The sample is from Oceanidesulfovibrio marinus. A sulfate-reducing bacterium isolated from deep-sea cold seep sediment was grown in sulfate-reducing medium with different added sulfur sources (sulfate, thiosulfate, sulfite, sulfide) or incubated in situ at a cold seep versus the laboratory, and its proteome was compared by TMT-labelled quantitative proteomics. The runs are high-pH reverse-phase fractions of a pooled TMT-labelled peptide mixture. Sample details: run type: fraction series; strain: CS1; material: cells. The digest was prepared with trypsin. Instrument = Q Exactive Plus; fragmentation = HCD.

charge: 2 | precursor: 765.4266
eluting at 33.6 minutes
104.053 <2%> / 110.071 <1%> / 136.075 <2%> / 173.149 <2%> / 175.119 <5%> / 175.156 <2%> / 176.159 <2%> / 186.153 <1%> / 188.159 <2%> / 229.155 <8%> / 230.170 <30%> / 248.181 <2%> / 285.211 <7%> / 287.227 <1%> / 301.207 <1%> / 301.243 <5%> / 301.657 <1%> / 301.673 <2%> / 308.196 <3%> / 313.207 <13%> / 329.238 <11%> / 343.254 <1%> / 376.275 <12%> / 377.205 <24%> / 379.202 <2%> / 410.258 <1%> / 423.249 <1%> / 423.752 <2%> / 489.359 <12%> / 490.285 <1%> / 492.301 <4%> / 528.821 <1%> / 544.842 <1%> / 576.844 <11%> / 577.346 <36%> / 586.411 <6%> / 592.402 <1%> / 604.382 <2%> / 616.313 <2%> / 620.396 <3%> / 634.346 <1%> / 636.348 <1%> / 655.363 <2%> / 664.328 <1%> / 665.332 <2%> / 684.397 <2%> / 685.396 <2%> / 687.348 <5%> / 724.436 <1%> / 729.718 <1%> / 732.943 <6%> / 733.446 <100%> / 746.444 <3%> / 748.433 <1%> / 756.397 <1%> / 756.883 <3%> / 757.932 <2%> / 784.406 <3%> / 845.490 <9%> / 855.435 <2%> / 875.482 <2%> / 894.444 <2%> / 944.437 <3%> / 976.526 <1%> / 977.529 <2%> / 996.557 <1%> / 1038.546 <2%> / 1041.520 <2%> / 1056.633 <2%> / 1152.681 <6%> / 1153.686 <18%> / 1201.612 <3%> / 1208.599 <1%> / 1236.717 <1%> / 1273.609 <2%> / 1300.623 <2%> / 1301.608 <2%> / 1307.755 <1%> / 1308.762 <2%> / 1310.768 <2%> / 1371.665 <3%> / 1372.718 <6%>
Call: [+229.1629]-VYYEC[+57.0215]PIK[+229.1629]
ID confidence: 0.99
Close rivals: n/a
Mods: a TMT 6/10/11-plex tag on the N-terminus, carbamidomethylation on C5 and a TMT 6/10/11-plex tag on K8 | Error: +1.4 ppm | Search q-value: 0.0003
Peaks accounted for: 136.075 is Imm-Y, 230.170 is tag ion, 301.243 is a1, 329.238 is b1, 376.275 is y1, 489.359 is y2, 492.301 is b2, 586.411 is y3, 655.363 is b3, 746.444 is y4, 784.406 is b4, 875.482 is y5, 944.437 is b5, 1038.546 is y6, 1201.612 is y7